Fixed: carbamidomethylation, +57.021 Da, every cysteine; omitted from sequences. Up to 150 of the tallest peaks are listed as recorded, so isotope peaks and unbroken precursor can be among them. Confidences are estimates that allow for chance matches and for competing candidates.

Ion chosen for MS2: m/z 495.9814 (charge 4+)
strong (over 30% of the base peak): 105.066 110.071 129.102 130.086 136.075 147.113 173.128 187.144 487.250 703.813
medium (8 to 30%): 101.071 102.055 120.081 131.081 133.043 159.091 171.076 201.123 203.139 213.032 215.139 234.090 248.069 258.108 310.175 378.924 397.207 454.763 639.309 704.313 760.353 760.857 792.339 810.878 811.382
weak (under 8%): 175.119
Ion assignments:
101.071: Q immonium
102.055: E immonium
110.071: H immonium
129.102: y1-H2O
130.086: y1-NH3
133.043: C(cam) immonium
136.075: Y immonium
147.113: y1
173.128: a2
187.144: internal TI-CO
201.123: b2
215.139: internal TI
248.069: internal SC
310.175: y2
397.207: y3
639.309: y6
703.813: y12(2+)
704.313: y12(2+) iso1
810.878: y14(2+)
811.382: y14(2+) iso1
Best hit: ISCTIANRCHEGGQSYK
How sure: firm
Modifications: only the fixed ones | Precursor error: +1.2 ppm | Source protein: Fibronectin (FN1, Q28377) | Precursor neutral mass: 1979.896 Da

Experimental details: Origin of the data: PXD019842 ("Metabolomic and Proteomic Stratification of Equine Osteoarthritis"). Origin (species): Equus caballus. Sample conditions: material: synovial fluid; extract: ProteoMiner depleted. Digestion: trypsin. Data were collected on Q Exactive.